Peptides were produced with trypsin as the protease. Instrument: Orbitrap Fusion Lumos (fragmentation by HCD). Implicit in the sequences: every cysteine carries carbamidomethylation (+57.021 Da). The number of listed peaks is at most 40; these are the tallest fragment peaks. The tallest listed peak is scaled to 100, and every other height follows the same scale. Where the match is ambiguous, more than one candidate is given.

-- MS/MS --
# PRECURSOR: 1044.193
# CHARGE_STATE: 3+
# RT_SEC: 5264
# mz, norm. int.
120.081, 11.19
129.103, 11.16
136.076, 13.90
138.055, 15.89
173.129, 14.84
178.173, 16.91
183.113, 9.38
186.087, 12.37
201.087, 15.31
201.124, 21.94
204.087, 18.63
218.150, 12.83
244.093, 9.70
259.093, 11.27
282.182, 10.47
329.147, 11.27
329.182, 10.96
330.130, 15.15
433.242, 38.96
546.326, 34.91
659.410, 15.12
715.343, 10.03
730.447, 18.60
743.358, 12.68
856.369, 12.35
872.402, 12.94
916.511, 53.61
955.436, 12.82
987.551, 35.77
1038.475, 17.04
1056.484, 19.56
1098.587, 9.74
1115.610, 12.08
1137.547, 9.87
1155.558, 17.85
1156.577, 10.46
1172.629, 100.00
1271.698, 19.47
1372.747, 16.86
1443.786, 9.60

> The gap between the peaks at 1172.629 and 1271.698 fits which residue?
Spacing 99.069 -> valine (V), residue mass 99.068.

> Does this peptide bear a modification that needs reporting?
Negative.

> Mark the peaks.
* 218.150 = y(2)
* 433.242 = y(4)
* 546.326 = y(5)
* 659.410 = y(6)
* 730.447 = y(7)
* 916.511 = y(9)
* 987.551 = y(10)
* 1115.610 = y(11)
* 1172.629 = y(12)
* 1271.698 = y(13)
* 1372.747 = y(14)
* 1443.786 = y(15)
* 201.124 = b(2)
* 743.358 = b(7)
* 872.402 = b(8)
* 129.103 = y(1)-18
* 329.182 = y(3)-17
* 1098.587 = y(11)-17
* 183.113 = b(2)-18
* 282.182 = b(3)-18
* 955.436 = b(9)-18
* 1056.484 = b(10)-18
* 1155.558 = b(11)-18
* 173.129 = a(2)
* 186.087 = int. GQ
* 201.087 = int. AE
* 244.093 = int. DQ
* 259.093 = int. EE
* 329.147 = int. QAE
* 330.130 = int. AEE

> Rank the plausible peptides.
VTVDQAEETTVGQAEEATVGQAGEAILSQAK
How sure: near certain, 99%
Other candidates: -

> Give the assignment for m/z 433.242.
m/z: 433.242 | Ion: y(4) | Description: the last 4 residues (SQAK), charge 1+